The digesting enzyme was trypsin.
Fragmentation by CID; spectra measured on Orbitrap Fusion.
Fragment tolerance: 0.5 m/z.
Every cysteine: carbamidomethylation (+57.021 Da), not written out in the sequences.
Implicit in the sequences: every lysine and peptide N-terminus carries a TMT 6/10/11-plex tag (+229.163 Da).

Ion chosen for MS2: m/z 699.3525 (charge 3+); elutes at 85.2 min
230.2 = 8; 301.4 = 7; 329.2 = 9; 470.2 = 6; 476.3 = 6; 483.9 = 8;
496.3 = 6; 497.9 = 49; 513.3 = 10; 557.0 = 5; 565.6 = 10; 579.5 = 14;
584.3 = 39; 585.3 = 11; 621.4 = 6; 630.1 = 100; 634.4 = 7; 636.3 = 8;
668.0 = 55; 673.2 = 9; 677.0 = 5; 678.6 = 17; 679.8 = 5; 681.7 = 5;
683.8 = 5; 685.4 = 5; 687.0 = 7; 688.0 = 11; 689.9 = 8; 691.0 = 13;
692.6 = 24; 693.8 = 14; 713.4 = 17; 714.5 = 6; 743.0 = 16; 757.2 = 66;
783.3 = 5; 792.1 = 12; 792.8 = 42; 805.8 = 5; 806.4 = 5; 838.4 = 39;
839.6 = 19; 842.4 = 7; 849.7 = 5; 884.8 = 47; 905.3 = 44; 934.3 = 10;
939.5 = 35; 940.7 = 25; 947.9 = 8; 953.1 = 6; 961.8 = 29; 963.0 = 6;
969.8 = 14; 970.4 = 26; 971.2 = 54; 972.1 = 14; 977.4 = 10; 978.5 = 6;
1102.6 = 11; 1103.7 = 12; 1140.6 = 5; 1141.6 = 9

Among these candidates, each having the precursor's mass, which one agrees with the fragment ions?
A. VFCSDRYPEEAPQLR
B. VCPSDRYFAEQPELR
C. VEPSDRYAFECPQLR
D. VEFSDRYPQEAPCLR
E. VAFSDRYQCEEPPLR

The answer is A, VFCSDRYPEEAPQLR. Matched b and y ions stand at 21 for A, 7 for B, 8 for C, 6 for D and 7 for E.

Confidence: very high
What each peak is: 513.3 (y4); 584.3 (y5); 713.4 (y6); 842.4 (y7); 939.5 (y8); 470.2 (y8 2+); 1102.6 (y9); 630.1 (y10 2+); 884.8 (y14 2+); 329.2 (b1); 476.3 (b2); 636.3 (b3); 838.4 (b5); 497.9 (b6 2+); 579.5 (b7 2+); 692.6 (b9 2+); 757.2 (b10 2+); 792.8 (b11 2+); 905.3 (b13 2+); 961.8 (b14 2+); 496.3 (y4-NH3); 977.4 (b6-NH3); 1140.6 (b7-NH3); 783.3 (b11-H2O 2+); 301.4 (a1); 585.3 (y5 iso1); 714.5 (y6 iso1); 839.6 (b5 iso1); 940.7 (y8 iso1); 978.5 (b6-NH3 iso1)